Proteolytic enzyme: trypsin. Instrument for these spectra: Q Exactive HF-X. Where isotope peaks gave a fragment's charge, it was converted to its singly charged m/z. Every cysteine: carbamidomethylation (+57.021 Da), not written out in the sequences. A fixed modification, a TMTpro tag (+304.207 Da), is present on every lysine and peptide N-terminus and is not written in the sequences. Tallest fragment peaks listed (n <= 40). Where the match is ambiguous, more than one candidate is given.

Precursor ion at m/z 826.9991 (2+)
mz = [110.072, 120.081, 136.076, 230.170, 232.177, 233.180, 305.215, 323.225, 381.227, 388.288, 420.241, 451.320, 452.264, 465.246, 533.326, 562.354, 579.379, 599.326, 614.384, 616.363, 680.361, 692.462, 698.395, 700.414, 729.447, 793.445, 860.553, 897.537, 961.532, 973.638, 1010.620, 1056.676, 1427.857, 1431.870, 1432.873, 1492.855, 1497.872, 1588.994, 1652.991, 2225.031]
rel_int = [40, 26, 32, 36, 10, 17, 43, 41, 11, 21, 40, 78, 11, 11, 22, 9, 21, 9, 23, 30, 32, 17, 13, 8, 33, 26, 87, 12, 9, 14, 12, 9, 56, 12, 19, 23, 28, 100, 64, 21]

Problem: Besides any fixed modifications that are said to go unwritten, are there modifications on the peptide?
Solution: Yes, the following: oxidation on M3.

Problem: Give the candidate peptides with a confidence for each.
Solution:
1) DLM[Oxidation]LPALQK	0.99

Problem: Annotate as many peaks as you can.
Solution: 305.215 = tag ion, 420.241 = b1, 451.320 = y1, 533.326 = b2, 562.354 = y2-NH3, 579.379 = y2, 616.363 = b3-CH4SO, 680.361 = b3, 692.462 = y3, 729.447 = b4-CH4SO, 793.445 = b4, 860.553 = y5, 897.537 = b6-CH4SO, 961.532 = b6, 973.638 = y6, 1010.620 = b7-CH4SO, 1056.676 = y7-CH4SO, 1652.991 = prec

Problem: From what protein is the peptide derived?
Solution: EIF-2-alpha kinase activator GCN1 (GCN1, A0A9F2WDM8), residues 279 to 287.

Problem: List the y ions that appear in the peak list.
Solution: y1, y2, y3, y5 and y6.